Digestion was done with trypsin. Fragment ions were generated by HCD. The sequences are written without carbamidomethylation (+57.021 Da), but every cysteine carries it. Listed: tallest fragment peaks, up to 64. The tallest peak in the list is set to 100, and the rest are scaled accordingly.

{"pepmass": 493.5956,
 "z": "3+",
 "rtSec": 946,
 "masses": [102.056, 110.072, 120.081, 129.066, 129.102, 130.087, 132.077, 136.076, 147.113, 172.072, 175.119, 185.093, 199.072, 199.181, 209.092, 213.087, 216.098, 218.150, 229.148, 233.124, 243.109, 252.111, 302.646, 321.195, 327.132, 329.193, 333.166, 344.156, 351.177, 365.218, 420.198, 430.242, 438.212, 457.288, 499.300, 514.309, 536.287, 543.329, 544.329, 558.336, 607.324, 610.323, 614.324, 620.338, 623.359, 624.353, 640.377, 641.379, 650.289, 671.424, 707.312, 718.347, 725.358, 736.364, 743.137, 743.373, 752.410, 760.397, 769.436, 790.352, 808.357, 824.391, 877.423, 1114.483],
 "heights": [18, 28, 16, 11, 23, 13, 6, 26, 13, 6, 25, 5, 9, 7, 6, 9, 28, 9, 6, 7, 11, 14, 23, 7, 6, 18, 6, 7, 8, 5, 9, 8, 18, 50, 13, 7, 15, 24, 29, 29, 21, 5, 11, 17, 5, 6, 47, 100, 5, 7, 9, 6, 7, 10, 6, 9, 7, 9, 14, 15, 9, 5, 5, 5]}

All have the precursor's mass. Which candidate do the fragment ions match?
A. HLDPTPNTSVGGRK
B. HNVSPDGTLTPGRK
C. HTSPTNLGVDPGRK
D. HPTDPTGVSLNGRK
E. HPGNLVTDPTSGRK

Select B (HNVSPDGTLTPGRK).

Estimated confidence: 0.99
Labelled peaks: imm(H) at 110.072, y1-H2O at 129.102, y1-NH3 at 130.087, y1 at 147.113, y4++ at 229.148, b2 at 252.111, b3-H2O at 333.166, b3 at 351.177, b4-H2O at 420.198, b4 at 438.212, y4 at 457.288, y5 at 558.336, b6 at 650.289, y6 at 671.424, b7 at 707.312, b8-H2O at 790.352, b8 at 808.357